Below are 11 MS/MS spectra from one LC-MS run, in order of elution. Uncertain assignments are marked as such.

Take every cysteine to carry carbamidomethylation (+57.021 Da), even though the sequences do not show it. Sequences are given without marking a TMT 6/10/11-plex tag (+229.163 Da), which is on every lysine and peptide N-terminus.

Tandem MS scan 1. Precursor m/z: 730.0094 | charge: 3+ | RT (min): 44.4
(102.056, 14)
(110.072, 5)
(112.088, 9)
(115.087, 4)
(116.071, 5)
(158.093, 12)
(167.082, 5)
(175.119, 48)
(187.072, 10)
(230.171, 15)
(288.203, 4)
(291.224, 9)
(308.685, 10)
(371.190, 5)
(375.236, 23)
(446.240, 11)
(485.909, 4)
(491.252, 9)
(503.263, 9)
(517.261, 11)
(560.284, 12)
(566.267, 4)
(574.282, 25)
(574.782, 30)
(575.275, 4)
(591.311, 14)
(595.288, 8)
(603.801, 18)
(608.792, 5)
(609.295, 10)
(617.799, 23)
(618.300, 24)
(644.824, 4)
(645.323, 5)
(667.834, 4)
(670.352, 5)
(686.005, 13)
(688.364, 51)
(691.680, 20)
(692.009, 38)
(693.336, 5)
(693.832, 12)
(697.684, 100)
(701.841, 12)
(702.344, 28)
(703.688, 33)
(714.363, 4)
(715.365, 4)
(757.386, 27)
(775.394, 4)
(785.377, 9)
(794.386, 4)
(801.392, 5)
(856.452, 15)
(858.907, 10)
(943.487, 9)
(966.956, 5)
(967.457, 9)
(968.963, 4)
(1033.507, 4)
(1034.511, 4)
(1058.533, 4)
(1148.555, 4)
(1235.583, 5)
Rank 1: ERESSTNNSVS[+79.9663]PSESLR - 98%
PTMs: phosphorylation on S11; Share of listed intensity explained: 46%
Interpreted peaks: imm. E (102.056), imm. R-NH3 (112.088), y1-NH3 (158.093), y1 (175.119), tag ion (230.171), y2 (288.203), y3 (375.236), b7^2 (517.261), b8^2 (574.282), b8^2 13C (574.782), y5 (591.311), b9-H2O^2 (608.792), b9^2 (617.799), b9^2 13C (618.300), y6-H2O (670.352), y6 (688.364), b11-H3PO4^2 (701.841), b4-NH3 (714.363), y7-H3PO4 (757.386), b5-NH3 (801.392), y8-H3PO4 (856.452), y9-H3PO4 (943.487), b7 (1033.507), b7 13C (1034.511)

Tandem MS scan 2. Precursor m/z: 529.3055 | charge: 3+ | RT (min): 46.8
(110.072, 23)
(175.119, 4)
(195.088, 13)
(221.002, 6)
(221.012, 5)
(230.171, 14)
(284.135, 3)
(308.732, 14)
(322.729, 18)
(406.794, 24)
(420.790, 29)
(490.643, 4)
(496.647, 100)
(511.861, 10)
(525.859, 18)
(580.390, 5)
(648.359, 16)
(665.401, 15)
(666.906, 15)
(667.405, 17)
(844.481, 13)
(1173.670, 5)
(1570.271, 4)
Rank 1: GKPVPIHGS[+79.9663]R - 90%
PTMs: phosphorylation on S9; Share of listed intensity explained: 66%
Interpreted peaks: imm. H (110.072), y1 (175.119), internal HG (195.088), tag ion (230.171), b2^2 (322.729), b4^2 (420.790), p-H3PO4^3 (496.647), b6^2 (525.859), y6-H3PO4 (648.359), y8-H3PO4 (844.481)

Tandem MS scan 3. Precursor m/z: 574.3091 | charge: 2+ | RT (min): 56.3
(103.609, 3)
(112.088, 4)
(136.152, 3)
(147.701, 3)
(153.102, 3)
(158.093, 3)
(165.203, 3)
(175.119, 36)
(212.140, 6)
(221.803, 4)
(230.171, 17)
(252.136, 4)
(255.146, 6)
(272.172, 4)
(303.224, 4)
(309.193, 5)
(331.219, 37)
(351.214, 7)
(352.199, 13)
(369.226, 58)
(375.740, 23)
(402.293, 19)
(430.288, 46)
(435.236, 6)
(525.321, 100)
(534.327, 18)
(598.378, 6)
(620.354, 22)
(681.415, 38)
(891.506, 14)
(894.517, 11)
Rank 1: TVPAT[+79.9663]PPR - 99%
PTMs: phosphorylation on T5; Share of listed intensity explained: 80%
Interpreted peaks: imm. R-NH3 (112.088), y1-NH3 (158.093), y1 (175.119), tag ion (230.171), y2-NH3 (255.146), y2 (272.172), a1 (303.224), b1 (331.219), y3-H2O (351.214), y3-NH3 (352.199), y3 (369.226), a2 (402.293), b2 (430.288), p-H3PO4^2 (525.321), b4 (598.378), y6-H3PO4 (620.354), b5-H3PO4 (681.415)

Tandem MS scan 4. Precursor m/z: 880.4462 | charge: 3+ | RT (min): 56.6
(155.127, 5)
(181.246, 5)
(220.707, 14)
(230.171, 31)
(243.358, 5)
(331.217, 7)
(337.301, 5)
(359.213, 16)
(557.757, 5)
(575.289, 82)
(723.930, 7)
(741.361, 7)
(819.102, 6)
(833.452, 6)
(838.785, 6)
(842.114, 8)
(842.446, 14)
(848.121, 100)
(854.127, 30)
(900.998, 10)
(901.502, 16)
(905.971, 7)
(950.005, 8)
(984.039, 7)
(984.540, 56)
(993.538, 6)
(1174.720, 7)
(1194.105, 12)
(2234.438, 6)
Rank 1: ETDPS[+79.9663]PEERDKKPQES - 90%
PTMs: phosphorylation on S5; Share of listed intensity explained: 40%
Interpreted peaks: tag ion (230.171), a1 (331.217), b1 (359.213), b3 (575.289), b5-H3PO4 (741.361), y11^2 (900.998), y11^2 13C (901.502), y13-H3PO4^2 (984.039), y6 (1174.720), b14-H2O^2 (1194.105)

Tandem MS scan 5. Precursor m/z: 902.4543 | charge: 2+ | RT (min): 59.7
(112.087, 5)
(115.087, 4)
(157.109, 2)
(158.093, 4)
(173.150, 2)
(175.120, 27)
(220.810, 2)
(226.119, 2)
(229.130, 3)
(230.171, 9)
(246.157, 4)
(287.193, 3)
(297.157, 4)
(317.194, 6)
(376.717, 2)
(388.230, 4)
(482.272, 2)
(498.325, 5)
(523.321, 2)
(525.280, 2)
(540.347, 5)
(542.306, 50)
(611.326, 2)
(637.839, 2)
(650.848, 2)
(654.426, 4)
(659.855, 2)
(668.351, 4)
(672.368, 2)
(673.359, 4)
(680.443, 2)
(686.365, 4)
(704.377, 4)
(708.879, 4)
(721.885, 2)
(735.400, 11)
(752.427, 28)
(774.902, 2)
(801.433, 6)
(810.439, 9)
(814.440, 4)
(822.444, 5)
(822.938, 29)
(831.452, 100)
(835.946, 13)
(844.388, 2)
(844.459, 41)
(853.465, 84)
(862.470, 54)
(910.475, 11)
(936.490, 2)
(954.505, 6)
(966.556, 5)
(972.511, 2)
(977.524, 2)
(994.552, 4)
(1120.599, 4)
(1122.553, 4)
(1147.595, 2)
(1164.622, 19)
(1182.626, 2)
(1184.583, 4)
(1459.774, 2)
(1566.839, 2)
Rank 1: GPRPDLETS[+79.9663]PGAAAR - 98%
PTMs: phosphorylation on S9; Share of listed intensity explained: 46%
Interpreted peaks: imm. R-NH3 (112.087), y1-H2O (157.109), y1-NH3 (158.093), y1 (175.120), internal PGA (226.119), y2-NH3 (229.130), tag ion (230.171), y2 (246.157), b1 (287.193), internal PGAA (297.157), y3 (317.194), y4 (388.230), internal RPDL (482.272), b3-NH3 (523.321), y6-NH3 (525.280), b3 (540.347), y6 (542.306), y7-H3PO4 (611.326), b11-H3PO4^2 (659.855), b5-NH3 (735.400), b5 (752.427), p-H3PO4^2 (853.465), y10-H3PO4 (954.505), a7 (966.556), b7-NH3 (977.524), b7 (994.552), b9-H3PO4 (1164.622)

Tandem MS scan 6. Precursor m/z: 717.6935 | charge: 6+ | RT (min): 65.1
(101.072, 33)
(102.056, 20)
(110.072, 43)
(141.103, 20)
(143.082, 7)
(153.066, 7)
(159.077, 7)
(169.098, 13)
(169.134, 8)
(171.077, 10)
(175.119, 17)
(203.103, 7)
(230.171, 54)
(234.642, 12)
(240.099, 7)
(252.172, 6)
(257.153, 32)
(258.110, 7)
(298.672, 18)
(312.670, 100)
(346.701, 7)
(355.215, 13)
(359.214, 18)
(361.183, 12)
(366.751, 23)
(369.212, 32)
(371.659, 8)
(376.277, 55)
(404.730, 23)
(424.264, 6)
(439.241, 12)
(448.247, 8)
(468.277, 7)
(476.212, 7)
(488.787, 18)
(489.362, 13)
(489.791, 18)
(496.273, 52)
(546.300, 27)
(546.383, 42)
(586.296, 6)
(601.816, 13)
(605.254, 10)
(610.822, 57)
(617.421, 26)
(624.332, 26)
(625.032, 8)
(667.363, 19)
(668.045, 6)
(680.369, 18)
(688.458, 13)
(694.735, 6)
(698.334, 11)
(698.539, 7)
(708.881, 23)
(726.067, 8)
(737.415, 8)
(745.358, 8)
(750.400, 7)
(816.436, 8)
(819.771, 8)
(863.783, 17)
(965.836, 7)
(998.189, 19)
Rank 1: EHQLAS[+79.9663]STEPASSSRPPSQPPVPRPEHCEGAAAGLK - 25% / EHQLASS[+79.9663]TEPASSSRPPSQPPVPRPEHCEGAAAGLK - 20% / EHQLASST[+79.9663]EPASSSRPPSQPPVPRPEHCEGAAAGLK - 10% / EHQLASSTEPAS[+79.9663]SSRPPSQPPVPRPEHCEGAAAGLK - 5% / none of these - 40%
Positional isomers that this scan does not fully resolve.
Interpreted peaks, assuming the first: imm. Q (101.072), imm. E (102.056), imm. H (110.072), internal PA-CO (141.103), internal AA (143.082), internal AS (159.077), internal PA (169.098), tag ion (230.171), internal EGA-H2O (240.099), internal EGA (258.110), b3^2 (312.670), b1 (359.214), b4^2 (369.212), y1 (376.277), b5^2 (404.730), b6-H3PO4^2 (439.241), a2 (468.277), y2 (489.362), b2 (496.273), y3 (546.383), internal PASSSR (586.296), y4 (617.421), b3 (624.332), y5 (688.458), b4 (737.415)

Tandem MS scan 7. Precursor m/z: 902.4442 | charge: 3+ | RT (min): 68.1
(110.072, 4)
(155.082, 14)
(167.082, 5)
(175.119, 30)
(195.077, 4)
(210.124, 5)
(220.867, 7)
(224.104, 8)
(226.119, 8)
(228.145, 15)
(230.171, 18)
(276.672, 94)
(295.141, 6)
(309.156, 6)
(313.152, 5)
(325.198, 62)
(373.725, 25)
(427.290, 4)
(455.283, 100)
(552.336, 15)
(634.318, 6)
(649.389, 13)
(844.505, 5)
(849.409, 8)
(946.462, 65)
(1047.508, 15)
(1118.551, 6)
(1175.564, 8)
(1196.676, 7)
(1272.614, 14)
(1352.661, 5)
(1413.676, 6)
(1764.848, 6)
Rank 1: PQPPPPPPS[+79.9663]AASPGATPGSATASAER - 90%
PTMs: phosphorylation on S9; Share of listed intensity explained: 57%
Interpreted peaks: internal PG (155.082), y1 (175.119), internal QP (226.119), tag ion (230.171), internal ASPG (313.152), a2 (427.290), b2 (455.283), b3 (552.336), y6 (634.318), b4 (649.389), y9 (849.409), y10 (946.462), y11 (1047.508), y12 (1118.551), y13 (1175.564), y14 (1272.614), y16-NH3 (1413.676), y20-H3PO4 (1764.848)

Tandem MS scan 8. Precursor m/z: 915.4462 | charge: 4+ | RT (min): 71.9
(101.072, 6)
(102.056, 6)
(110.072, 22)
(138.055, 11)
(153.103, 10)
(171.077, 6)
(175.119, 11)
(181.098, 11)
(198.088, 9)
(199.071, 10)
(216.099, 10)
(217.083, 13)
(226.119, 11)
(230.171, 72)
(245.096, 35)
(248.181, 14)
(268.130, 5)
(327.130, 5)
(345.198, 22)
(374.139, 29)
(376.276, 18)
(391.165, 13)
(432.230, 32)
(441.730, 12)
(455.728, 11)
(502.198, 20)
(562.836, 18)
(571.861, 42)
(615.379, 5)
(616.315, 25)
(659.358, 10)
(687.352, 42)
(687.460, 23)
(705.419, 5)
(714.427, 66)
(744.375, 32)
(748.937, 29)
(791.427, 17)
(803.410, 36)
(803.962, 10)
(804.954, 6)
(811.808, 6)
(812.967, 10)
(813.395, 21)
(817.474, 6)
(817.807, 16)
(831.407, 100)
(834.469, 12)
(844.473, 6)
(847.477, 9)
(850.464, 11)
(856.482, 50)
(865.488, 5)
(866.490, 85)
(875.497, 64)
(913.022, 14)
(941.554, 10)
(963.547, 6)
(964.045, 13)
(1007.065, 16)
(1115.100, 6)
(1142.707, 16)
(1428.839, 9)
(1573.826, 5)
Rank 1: DSPSAGSPM[+15.9949]EQSESTLSQS[+79.9663]PTSPTTRPTLK - 95%
PTMs: oxidation on M9 and phosphorylation on S19; Share of listed intensity explained: 66%
Interpreted peaks: imm. Q (101.072), imm. E (102.056), internal QS-H2O (198.088), internal SE-H2O (199.071), internal QS (216.099), internal SE (217.083), tag ion (230.171), internal PM[+15.9949] (245.096), b1 (345.198), internal PM[+15.9949]E (374.139), y1 (376.276), b2 (432.230), internal PM[+15.9949]EQ (502.198), y8^2 (571.861), y9^2 (615.379), b4 (616.315), a5 (659.358), b5 (687.352), y4 (687.460), y11-H2O^2 (705.419), y11^2 (714.427), b6 (744.375), y12-H3PO4^2 (748.937), a7 (803.410), y13-H3PO4^2 (812.967), b7-H2O (813.395), b7 (831.407), y14-H3PO4^2 (856.482), y15-H3PO4^2 (913.022), y16-H3PO4^2 (963.547), y16-H3PO4^2 13C (964.045), y17-H3PO4^2 (1007.065), y19-H3PO4^2 (1115.100), y8 (1142.707)

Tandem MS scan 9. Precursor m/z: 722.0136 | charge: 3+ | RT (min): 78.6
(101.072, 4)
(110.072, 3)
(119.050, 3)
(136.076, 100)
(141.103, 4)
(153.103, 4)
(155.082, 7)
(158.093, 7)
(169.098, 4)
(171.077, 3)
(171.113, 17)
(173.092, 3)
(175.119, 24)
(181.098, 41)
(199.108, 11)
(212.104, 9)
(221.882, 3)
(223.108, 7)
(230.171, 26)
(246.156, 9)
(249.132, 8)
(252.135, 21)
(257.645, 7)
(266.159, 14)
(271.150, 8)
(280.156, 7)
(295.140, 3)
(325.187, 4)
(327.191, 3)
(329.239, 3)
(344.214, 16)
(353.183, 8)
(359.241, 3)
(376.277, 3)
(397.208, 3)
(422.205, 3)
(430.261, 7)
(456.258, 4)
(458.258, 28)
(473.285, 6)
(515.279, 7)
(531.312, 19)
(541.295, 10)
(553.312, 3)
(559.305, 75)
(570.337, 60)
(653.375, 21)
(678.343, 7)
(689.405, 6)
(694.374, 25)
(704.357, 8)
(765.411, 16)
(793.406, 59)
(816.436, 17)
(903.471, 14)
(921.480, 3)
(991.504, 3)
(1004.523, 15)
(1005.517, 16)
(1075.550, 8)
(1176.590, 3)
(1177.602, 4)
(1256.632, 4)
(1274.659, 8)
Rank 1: NNTYAPTATSYT[+79.9663]PNLAR - 99%
PTMs: phosphorylation on T12; Share of listed intensity explained: 79%
Interpreted peaks: imm. Y (136.076), internal AP-CO (141.103), internal TA-H2O (155.082), y1-NH3 (158.093), internal AP (169.098), internal PT-CO (171.113), internal TA (173.092), y1 (175.119), internal PT-H2O (181.098), internal PT (199.108), internal PN (212.104), tag ion (230.171), y2 (246.156), internal PNL (325.187), y6-H3PO4^2 (327.191), b1 (344.214), y3 (359.241), a2 (430.261), y4-NH3 (456.258), b2 (458.258), y4 (473.285), a3 (531.312), b3-H2O (541.295), y5-NH3 (553.312), b3 (559.305), y5 (570.337), y6-H3PO4 (653.375), b4-H2O (704.357), a5 (765.411), b5 (793.406), y7-H3PO4 (816.436), y8-H3PO4 (903.471), b7 (991.504), y9-H3PO4 (1004.523), y9-H3PO4 13C (1005.517), y10-H3PO4 (1075.550)

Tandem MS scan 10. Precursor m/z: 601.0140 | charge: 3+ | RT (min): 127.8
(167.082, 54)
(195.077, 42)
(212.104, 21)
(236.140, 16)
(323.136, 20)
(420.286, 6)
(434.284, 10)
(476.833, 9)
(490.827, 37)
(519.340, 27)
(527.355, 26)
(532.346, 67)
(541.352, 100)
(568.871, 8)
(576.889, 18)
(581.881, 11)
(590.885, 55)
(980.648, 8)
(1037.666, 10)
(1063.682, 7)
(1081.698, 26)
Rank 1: IRPTGLLTVPS[+79.9663]PQI - 85% / none of these - 15%
PTMs: phosphorylation on S11; Share of listed intensity explained: 55%
Interpreted peaks: b6^2 (434.284), b7^2 (490.827), b8-H2O^2 (532.346), b8^2 (541.352), b9-H2O^2 (581.881), b9^2 (590.885), b7 (980.648), b8-H2O (1063.682), b8 (1081.698)

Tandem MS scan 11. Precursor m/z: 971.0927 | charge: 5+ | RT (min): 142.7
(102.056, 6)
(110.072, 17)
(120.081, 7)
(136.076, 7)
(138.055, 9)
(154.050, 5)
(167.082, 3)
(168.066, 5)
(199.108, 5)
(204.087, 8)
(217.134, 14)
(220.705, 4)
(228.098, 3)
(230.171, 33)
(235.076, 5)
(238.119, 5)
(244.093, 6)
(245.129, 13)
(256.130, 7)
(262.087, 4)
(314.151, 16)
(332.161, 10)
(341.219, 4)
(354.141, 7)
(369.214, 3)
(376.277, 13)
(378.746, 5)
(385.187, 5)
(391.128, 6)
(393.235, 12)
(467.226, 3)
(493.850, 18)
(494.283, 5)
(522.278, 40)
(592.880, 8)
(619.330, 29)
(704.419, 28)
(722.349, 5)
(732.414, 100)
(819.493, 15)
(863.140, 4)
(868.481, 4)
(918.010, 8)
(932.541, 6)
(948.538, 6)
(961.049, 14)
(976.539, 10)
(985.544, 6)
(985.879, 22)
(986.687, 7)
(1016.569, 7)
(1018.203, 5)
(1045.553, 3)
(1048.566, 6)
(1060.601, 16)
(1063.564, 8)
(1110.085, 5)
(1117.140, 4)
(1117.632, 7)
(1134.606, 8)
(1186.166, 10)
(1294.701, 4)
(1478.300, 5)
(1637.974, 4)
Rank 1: YEPIPFSASM[+15.9949]NESTPTGITDHIAQGPEPNLEES[+79.9663]PKRK - 90%
PTMs: oxidation on M10 and phosphorylation on S33; Share of listed intensity explained: 81%
Interpreted peaks: imm. E (102.056), imm. H (110.072), imm. F (120.081), imm. Y (136.076), internal TP (199.108), internal PF-CO (217.134), tag ion (230.171), internal SM[+15.9949] (235.076), internal PTG-H2O (238.119), internal NE (244.093), internal PF (245.129), internal PTG (256.130), internal M[+15.9949]N (262.087), internal PFS-H2O (314.151), internal PFS (332.161), internal TDH (354.141), internal PTGI (369.214), y1 (376.277), internal M[+15.9949]NE (391.128), b1 (393.235), internal ITDH (467.226), y4^2 (493.850), a2 (494.283), b2 (522.278), y6-H3PO4^2 (592.880), b3 (619.330), a4 (704.419), b4 (732.414), y10-H3PO4^2 (819.493), y10^2 (868.481), y12-H3PO4^2 (932.541), a6 (948.538), y13-H3PO4^2 (961.049), b6 (976.539), y4 (986.687), y23^3 (1018.203), b7-H2O (1045.553), y15-H3PO4^2 (1060.601), b7 (1063.564), y16-H3PO4^2 (1117.140), y16-H3PO4^2 13C (1117.632), b8 (1134.606), y10-H3PO4 (1637.974)

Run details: Sampled organism(s): Mus musculus. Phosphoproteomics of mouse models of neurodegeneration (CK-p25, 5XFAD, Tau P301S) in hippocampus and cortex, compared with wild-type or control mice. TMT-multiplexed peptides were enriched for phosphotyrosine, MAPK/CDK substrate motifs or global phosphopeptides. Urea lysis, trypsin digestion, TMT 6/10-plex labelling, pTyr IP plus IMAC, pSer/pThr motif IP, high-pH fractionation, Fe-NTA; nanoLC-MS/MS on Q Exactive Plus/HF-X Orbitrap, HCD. Sample details: method: TMT labelled, phosphopeptide enrichment, LC-MS/MS. Protein digestion was performed with trypsin. Which fragmentation method? HCD.